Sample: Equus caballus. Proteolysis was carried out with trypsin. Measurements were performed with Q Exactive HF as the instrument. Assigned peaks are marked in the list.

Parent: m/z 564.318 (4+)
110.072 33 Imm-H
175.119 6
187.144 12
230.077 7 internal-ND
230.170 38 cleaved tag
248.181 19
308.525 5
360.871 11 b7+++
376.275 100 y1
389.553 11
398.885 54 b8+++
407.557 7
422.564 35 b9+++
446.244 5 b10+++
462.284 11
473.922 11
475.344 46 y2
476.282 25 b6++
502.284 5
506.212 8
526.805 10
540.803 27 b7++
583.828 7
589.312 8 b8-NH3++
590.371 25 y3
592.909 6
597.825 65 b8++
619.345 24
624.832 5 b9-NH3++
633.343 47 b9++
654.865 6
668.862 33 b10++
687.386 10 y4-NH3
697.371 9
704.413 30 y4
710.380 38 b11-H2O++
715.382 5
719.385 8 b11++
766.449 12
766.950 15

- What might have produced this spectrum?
  - [TMT6plex]-RDLLSHENAATLNDVK[TMT6plex]	almost certain

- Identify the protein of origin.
  Calcium uniporter protein (MCU, A0A9L0TGB2), residues 164 to 179.